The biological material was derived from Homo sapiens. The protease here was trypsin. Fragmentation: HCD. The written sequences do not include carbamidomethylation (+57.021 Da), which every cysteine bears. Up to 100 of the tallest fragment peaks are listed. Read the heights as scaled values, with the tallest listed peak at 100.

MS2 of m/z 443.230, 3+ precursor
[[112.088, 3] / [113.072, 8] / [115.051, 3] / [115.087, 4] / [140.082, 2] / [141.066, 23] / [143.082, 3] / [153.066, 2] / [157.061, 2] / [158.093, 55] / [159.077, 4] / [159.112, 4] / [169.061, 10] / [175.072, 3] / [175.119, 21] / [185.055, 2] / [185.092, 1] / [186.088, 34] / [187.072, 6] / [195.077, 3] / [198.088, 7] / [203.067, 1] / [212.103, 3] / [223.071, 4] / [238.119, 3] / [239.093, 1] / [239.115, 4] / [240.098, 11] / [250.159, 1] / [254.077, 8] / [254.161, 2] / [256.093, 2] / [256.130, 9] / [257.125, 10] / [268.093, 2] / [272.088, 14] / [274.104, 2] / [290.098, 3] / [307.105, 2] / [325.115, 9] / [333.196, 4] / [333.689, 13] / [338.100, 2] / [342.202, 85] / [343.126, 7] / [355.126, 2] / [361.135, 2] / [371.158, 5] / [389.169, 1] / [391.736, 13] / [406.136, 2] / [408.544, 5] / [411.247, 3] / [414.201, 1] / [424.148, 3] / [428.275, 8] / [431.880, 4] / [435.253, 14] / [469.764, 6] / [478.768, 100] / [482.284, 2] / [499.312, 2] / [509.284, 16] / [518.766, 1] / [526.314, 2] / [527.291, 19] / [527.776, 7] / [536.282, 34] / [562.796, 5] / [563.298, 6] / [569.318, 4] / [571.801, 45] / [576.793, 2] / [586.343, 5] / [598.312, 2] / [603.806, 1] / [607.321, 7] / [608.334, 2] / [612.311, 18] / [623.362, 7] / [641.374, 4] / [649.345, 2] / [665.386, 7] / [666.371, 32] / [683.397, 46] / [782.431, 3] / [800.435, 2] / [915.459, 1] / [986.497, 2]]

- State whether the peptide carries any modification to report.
  None to report.

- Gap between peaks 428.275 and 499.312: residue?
  Spacing 71.037 -> alanine (A), residue mass 71.037.

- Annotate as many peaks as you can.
  imm. R-NH3 (112.088); internal AA-CO (115.087); internal SA-H2O (141.066); internal AA (143.082); internal SS-H2O (157.061); a2 (158.093); internal SA (159.077); b2-NH3 (169.061); internal SS (175.072); y1 (175.119); internal DS-H2O (185.055); internal PS (185.092); b2 (186.088); internal AD (187.072); internal DS (203.067); internal PSA-H2O (238.119); b3-H2O (239.115); b3-NH3 (240.098); y4++ (250.159); internal PR (254.161); internal ADS-H2O (256.093); internal PSA (256.130); b3 (257.125); internal DSS-H2O (272.088); internal ADS (274.104); internal DSS (290.098); y6-H2O++ (333.196); y6-NH3++ (333.689); y6++ (342.202); b4-NH3 (355.126); internal ADSS (361.135); internal DSSV (389.169); y7++ (391.736); y3-NH3 (411.247); y3 (428.275); y8++ (435.253); y9-H2O++ (469.764); y9++ (478.768); y4-NH3 (482.284); y4 (499.312); internal PSAPR (509.284); y10++ (536.282); y11-H2O++ (562.796); y11-H2O++ iso1 (563.298); y5-NH3 (569.318); y11++ (571.801); y5 (586.343); y12-H2O++ (598.312); y12++ (607.321); y6-H2O (665.386); y6-NH3 (666.371); y6 (683.397)

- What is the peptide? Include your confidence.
  NAADSSVPSAPRR
How sure: very high
Other contenders: none

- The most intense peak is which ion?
  The peak at m/z 478.768 comes from y9++, that is, the last 9 residues (SSVPSAPRR), charge 2+.